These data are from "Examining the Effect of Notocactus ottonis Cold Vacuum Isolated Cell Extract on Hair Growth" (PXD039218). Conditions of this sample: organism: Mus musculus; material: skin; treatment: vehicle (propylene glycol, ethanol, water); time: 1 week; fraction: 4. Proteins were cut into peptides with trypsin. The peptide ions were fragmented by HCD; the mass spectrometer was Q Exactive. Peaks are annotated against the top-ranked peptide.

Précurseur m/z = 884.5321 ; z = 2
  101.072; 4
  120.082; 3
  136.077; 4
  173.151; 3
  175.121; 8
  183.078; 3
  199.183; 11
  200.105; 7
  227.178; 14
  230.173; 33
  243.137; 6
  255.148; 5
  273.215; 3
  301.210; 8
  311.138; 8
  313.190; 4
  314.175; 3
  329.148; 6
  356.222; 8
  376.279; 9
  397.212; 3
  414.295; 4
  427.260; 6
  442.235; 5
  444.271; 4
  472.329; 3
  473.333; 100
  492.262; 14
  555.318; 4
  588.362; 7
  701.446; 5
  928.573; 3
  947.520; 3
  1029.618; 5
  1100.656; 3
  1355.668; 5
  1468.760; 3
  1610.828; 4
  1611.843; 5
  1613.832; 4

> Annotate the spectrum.
376.279 y1 +K[TMT6plex], 473.333 y2 +P, 588.362 y3 +D, 701.446 y4 +I, 928.573 y7 +GGI, 1029.618 y8 +T, 1100.656 y9 +A, 227.178 b2 +LL, 356.222 b3 +E, 427.260 b4 +A, 555.318 b5 +Q, 199.183 a2, 200.105 AQ internal, 243.137 LE internal, 311.138 EAQ-H2O internal, 313.190 AQI internal, 314.175 LEA internal, 329.148 EAQ internal, 442.235 LEAQ internal, 101.072 Q immonium, 230.173 cleaved tag

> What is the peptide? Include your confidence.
{"LLEAQIATGGIIDPK[TMT6plex]": "99%"}

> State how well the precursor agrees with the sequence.
Referenced to the computed m/z of 884.5245, the error is +8.6 ppm.